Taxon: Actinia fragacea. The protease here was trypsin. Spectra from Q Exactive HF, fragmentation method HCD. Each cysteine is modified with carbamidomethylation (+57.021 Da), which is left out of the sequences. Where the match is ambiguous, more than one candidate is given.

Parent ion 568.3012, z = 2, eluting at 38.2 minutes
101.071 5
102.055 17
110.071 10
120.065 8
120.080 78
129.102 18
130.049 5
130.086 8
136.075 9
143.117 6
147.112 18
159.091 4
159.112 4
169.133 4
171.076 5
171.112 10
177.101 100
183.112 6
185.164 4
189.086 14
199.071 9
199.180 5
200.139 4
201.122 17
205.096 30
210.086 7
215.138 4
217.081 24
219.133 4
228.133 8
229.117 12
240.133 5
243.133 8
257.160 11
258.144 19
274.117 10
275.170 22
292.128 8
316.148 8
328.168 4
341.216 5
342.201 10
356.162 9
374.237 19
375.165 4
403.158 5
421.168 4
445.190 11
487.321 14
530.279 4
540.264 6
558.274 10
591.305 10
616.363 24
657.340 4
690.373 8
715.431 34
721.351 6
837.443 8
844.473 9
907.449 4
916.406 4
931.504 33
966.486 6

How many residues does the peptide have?
10 residues.

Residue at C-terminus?
K = lysine.

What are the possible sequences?
GFSEVELVQK
Match probability: 0.99
Could also be: none

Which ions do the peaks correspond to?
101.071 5 immonium Q
102.055 17 immonium E
110.071 10 ?
120.065 8 ?
120.080 78 immonium F
129.102 18 y1-H2O
130.049 5 ?
130.086 8 y1-NH3
136.075 9 ?
143.117 6 ?
147.112 18 y1
159.091 4 ?
159.112 4 ?
169.133 4 ?
171.076 5 ?
171.112 10 ?
177.101 100 a2
183.112 6 ?
185.164 4 ?
189.086 14 int. SE-CO
199.071 9 int. SE-H2O
199.180 5 ?
200.139 4 int. VQ-CO
201.122 17 int. EV-CO
205.096 30 b2
210.086 7 ?
215.138 4 int. EL-CO
217.081 24 int. SE
219.133 4 ?
228.133 8 int. VQ
229.117 12 int. EV
240.133 5 ?
243.133 8 int. EL
257.160 11 y2-H2O
258.144 19 y2-NH3
274.117 10 b3-H2O
275.170 22 y2
292.128 8 b3
316.148 8 int. SEV
328.168 4 ?
341.216 5 int. LVQ
342.201 10 int. VEL
356.162 9 ?
374.237 19 y3
375.165 4 ?
403.158 5 b4-H2O
421.168 4 b4
445.190 11 int. SEVE
487.321 14 y4
530.279 4 ?
540.264 6 ?
558.274 10 ?
591.305 10 ?
616.363 24 y5
657.340 4 ?
690.373 8 ?
715.431 34 y6
721.351 6 ?
837.443 8 ?
844.473 9 y7
907.449 4 ?
916.406 4 ?
931.504 33 y8
966.486 6 ?

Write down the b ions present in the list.
b2, b3 and b4.

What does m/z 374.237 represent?
m/z: 374.237 | Ion: y3 | Description: the last 3 residues (VQK), charge 1+

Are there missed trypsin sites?
No site was missed.

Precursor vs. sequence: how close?
The deviation from the calculated m/z of 568.3033 is -3.7 ppm.